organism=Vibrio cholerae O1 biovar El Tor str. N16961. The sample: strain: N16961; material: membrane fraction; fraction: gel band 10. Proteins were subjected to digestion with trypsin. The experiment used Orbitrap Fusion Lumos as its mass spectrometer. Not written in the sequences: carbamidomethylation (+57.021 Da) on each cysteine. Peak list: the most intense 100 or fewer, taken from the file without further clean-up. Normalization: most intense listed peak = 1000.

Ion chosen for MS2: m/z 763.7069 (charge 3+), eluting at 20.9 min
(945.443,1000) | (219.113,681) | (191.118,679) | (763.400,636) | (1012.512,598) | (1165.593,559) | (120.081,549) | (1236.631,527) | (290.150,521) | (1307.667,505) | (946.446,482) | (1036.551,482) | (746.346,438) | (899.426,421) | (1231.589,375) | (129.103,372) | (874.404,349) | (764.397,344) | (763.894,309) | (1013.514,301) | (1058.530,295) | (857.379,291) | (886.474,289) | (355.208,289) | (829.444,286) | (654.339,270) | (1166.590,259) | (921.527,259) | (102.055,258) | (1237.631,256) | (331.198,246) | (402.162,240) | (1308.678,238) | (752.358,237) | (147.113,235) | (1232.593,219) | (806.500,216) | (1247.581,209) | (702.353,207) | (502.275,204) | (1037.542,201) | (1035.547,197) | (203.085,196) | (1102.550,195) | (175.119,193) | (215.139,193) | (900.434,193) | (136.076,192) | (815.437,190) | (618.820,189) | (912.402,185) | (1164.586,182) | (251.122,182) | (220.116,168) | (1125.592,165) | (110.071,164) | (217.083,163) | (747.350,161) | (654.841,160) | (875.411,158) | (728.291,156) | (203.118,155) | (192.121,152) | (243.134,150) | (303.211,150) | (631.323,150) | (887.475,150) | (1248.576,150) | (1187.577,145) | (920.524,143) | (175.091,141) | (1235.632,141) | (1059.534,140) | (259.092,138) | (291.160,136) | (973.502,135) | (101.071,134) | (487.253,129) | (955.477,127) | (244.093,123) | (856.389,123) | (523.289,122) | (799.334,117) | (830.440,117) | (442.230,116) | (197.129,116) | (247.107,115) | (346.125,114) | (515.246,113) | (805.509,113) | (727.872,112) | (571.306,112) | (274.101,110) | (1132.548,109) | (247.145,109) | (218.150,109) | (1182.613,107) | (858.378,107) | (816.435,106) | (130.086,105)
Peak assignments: y(1) +K 147.113 | y(2) +A 218.150 | y(3) +H 355.208 | y(4) +F 502.275 | y(5) +E 631.323 | y(6) +D 746.346 | y(7) +Q 874.404 | y(8) +A 945.443 | y(9) +I 1058.530 | y(10) +E 1187.577 | b(2) +MA 203.085 | b(6) 702.353 | b(7) +L 815.437 | b(8) +A 886.474 | b(9) +S 973.502 | b(9)++ 487.253 | b(10) +E 1102.550 | b(11) +E 1231.589 | y(1)-H2O 129.103 | y(1)-NH3 130.086 | y(4)-NH3++ 243.134 | y(7)-H2O 856.389 | y(7)-NH3 857.379 | b(9)-H2O 955.477 | a(2) 175.091 | internal SEE 346.125 | internal EIAQ 442.230 | immonium Q 101.071 | immonium E 102.055 | immonium H 110.071 | immonium F 120.081 | y(6) M+1 747.350 | b(7) M+1 816.435 | y(7)-NH3 M+1 858.378 | y(7) M+1 875.411 | b(8) M+1 887.475 | y(8) M+1 946.446 | y(9) M+1 1059.534 | b(11) M+1 1232.593
Leading candidate: MALKEELASEEIAQDEFHAK
Confidence: high, 99%
Other contenders: none
Modifications: none | Monoisotopic mass: 2288.0995 Da | Error: -0.3 ppm | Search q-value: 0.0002 | Protein match: Uncharacterized protein (VC_1492, Q9KRZ1) | Neutral mass: 2288.099 Da | Order not fixed by the main ion series: M1-A2, L3-E6
Likely interfering peptide: AFAAEDDFEIIRK, charge 2, m/z 762.89; its peaks: b(2) 219.113 | b(3) 290.150 | y(7) 920.524 | y(8) 1035.547 | y(9) 1164.586 | y(10) 1235.632